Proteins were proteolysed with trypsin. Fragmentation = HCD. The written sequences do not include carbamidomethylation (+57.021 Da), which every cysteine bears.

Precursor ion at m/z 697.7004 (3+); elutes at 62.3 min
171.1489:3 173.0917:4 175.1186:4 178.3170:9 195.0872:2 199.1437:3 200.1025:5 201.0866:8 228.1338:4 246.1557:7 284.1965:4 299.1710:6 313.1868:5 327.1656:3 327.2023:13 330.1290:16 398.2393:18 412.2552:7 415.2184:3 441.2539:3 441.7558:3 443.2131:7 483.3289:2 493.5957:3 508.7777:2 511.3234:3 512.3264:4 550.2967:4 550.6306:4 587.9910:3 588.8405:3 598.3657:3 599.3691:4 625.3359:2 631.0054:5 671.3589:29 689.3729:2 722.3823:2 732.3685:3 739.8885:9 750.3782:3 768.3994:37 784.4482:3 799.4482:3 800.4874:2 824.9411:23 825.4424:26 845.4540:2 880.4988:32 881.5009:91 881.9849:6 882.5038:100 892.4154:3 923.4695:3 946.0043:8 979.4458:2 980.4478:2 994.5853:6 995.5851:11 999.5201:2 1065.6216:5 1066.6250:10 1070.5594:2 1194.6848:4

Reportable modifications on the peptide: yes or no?
No modification to report.

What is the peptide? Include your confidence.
{"AEEILGHPVEVISGREEAR": 0.99}

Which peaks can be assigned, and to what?
768.3994 is y14++, 671.3589 is y12++, 825.4424 is y15++ iso1, 824.9411 is y15++, 330.1290 is b3, 739.8885 is y13++, 201.0866 is b2, 946.0043 is y17++, 443.2131 is b4, 246.1557 is y2, 631.0054 is y17+++, 175.1186 is y1, 173.0917 is a2, 284.1965 is int(ILG), 750.3782 is b7, 587.9910 is y16+++, 415.2184 is a4, 923.4695 is b17++, 732.3685 is b7-H2O, 508.7777 is y9++, 999.5201 is y9-NH3, 722.3823 is a7, 195.0872 is int(GH)